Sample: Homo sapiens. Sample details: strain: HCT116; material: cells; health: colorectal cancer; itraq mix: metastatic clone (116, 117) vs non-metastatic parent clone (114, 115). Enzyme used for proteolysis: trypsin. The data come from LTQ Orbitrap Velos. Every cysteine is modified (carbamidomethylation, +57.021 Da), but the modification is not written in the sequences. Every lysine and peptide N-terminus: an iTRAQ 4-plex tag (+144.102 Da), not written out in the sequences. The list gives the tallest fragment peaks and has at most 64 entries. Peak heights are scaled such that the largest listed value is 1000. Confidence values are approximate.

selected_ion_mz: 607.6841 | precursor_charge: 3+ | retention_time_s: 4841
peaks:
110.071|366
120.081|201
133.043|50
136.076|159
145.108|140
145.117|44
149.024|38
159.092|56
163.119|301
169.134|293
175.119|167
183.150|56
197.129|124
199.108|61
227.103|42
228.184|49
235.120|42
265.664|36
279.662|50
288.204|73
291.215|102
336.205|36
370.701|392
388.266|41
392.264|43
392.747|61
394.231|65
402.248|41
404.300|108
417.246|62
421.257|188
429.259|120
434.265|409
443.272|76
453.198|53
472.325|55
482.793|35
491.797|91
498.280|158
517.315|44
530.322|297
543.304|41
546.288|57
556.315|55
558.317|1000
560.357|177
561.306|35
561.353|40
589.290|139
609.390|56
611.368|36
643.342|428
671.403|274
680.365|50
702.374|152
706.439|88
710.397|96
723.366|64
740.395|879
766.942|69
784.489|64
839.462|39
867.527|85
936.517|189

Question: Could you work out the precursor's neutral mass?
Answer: 1820.030 Da, the result of (m/z minus 1.00728) times 3.

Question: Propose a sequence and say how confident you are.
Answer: LYHILTPVPPEELR, 99%

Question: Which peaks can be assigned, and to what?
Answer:
110.071 immonium H
136.076 immonium Y
145.108 intact tag
169.134 int. PV-CO
175.119 y(1)
197.129 int. PV
199.108 int. TP
227.103 int. PE
279.662 b(3)++
288.204 y(2)
336.205 b(4)++
370.701 y(6)++
392.747 b(5)++
417.246 y(3)
421.257 b(2)
434.265 b(6)-H2O++
443.272 b(6)++
453.198 int. PPEE
482.793 b(7)-H2O++
491.797 b(7)++
530.322 a(3)
546.288 y(4)
558.317 b(3)
643.342 y(5)
671.403 b(4)
723.366 y(6)-NH3
740.395 y(6)
784.489 b(5)
839.462 y(7)
867.527 b(6)-H2O
936.517 y(8)

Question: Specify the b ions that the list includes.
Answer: b2, b3, b4, b5, b6 and b7.